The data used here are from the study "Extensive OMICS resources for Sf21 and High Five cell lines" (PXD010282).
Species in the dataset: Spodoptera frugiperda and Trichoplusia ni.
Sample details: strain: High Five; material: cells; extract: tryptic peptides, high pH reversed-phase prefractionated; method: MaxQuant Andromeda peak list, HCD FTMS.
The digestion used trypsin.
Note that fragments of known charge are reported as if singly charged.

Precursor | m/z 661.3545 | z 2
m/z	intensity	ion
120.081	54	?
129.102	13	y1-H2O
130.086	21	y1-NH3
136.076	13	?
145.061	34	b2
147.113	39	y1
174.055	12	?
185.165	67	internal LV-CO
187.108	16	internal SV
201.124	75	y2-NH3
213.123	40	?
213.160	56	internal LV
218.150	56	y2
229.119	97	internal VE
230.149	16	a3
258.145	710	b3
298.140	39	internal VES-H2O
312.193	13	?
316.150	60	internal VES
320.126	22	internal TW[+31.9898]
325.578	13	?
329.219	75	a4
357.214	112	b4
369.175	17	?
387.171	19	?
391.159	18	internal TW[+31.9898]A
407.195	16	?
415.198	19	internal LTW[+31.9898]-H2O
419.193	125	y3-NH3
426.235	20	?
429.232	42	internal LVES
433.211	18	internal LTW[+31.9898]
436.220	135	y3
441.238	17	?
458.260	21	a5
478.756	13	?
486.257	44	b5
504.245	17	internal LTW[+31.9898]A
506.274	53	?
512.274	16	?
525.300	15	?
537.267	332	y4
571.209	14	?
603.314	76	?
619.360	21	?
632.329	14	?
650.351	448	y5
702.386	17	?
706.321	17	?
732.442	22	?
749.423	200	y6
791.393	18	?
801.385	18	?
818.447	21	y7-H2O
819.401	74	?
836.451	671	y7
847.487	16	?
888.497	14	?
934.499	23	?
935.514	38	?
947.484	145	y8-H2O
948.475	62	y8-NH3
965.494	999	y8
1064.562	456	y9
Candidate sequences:
1) SGLVESVLTW[+31.9898]AK (confidence 0.90)
Mods: dioxidation on W10
Formula: C59H96N14O20
Calculated monoisotopic mass: 1320.6925 Da
Mass error: +1.4 ppm
Bonds covered: 10 of 11
Residues the ladder does not order: S1-G2